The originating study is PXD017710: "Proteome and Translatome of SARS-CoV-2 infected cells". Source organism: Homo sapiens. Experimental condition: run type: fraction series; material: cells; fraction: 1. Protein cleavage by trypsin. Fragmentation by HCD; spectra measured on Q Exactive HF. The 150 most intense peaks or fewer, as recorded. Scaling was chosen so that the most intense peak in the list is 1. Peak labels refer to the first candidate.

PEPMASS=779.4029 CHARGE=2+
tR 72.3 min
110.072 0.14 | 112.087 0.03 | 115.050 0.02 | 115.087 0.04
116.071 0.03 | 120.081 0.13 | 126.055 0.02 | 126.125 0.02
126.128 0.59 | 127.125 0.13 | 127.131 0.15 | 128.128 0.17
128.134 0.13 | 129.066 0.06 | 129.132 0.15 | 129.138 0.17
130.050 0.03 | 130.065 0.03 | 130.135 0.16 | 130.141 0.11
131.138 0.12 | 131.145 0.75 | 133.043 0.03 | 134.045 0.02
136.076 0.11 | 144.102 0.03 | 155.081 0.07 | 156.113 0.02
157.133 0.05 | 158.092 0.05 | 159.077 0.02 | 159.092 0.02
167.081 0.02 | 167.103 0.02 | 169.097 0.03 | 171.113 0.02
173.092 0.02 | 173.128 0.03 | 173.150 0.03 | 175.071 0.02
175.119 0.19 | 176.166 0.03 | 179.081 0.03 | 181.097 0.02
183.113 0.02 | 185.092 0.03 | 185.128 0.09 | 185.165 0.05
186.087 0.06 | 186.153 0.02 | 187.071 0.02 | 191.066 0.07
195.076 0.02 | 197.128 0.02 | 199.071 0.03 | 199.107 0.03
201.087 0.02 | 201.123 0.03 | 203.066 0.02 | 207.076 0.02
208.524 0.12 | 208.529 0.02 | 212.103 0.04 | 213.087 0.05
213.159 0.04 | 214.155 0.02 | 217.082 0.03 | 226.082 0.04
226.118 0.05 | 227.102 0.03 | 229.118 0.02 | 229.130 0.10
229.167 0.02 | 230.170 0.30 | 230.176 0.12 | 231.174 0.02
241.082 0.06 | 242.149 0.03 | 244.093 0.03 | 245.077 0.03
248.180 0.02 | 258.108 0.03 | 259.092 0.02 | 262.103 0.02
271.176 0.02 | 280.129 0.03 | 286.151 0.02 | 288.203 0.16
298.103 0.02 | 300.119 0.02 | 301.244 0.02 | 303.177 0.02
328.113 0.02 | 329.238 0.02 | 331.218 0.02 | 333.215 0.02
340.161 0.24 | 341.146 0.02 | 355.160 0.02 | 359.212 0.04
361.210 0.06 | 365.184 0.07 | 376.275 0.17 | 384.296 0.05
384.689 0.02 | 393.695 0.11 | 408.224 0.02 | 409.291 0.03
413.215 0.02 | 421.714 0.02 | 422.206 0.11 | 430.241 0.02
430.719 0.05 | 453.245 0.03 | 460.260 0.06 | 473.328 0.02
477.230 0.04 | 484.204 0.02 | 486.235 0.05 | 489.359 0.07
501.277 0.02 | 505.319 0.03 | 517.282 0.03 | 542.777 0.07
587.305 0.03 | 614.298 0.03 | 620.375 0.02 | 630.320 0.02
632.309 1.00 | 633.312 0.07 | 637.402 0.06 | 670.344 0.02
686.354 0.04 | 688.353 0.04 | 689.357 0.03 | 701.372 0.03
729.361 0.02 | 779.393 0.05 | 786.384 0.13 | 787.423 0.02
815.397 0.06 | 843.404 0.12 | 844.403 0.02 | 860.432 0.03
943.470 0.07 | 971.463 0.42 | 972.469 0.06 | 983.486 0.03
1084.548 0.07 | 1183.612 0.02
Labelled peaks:
| m/z | ion |
|---|---|
| 191.066 | y2 |
| 262.103 | y3 |
| 359.212 | b1 |
| 460.260 | b2 |
| 517.282 | b3 |
| 632.309 | b4 |
| 729.361 | b5 |
| 786.384 | b6 |
| 843.404 | b7 |
| 971.463 | b8 |
| 1084.548 | b9 |
| 1183.612 | b10 |
| 244.093 | y3-H2O |
| 614.298 | b4-H2O |
| 331.218 | a1 |
| 943.470 | a8 |
| 212.103 | internal PGG |
| 242.149 | internal LAG |
| 340.161 | internal PGGQ |
| 453.245 | internal PGGQL |
| 230.170 | intact tag |
| 126.125 | reporter |
| 126.128 | reporter |
| 127.125 | reporter |
| 127.131 | reporter |
| 128.128 | reporter |
| 128.134 | reporter |
| 129.132 | reporter |
| 129.138 | reporter |
| 130.135 | reporter |
| 130.141 | reporter |
| 131.138 | reporter |
| 131.145 | reporter |
| 231.174 | intact tag 13C |
| 633.312 | b4 13C |
| 844.403 | b7 13C |
| 972.469 | b8 13C |
Proposed peptides: {"[+229.1629]-ETGDPGGQLVLAGD": "99%"}
PTMs: a TMT 6/10/11-plex tag on the N-terminus; Monoisotopic mass: 1556.7885 Da; Error: +1.8 ppm; Intensity explained: 55%; Bond coverage: 12 of 13; From protein: Helicase MOV-10 (MOV10, Q9HCE1); Residues: 667-680; Organism: Homo sapiens; Residues the ladder does not order: G13-D14